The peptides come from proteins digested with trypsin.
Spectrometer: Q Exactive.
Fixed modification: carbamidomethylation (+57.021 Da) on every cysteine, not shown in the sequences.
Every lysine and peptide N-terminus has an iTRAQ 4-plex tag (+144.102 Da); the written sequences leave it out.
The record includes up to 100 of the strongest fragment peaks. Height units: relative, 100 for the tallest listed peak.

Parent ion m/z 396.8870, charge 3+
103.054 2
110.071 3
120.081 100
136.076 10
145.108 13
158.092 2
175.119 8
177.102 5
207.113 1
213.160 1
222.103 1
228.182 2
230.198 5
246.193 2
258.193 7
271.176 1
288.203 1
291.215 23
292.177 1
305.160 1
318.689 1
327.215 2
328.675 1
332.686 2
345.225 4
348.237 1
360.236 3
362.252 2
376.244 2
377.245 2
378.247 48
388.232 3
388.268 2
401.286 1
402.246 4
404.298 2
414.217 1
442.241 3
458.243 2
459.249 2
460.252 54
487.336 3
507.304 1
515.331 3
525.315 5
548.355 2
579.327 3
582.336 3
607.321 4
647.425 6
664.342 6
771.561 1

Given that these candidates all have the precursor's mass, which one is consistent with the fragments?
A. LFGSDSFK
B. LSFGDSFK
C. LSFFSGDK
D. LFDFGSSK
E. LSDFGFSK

Answer E: LSDFGFSK. Matched b and y ion counts: 4 for A, 5 for B, 3 for C, 3 for D and 9 for E.

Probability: 0.99
Fragment matches:
* 291.215 = y1
* 378.247 = y2
* 525.315 = y3
* 582.336 = y4
* 258.193 = b1
* 345.225 = b2
* 460.252 = b3
* 607.321 = b4
* 664.342 = b5
* 360.236 = y2-H2O
* 507.304 = y3-H2O
* 327.215 = b2-H2O
* 442.241 = b3-H2O
* 230.198 = a1
* 579.327 = a4
* 120.081 = Imm-F
* 145.108 = whole tag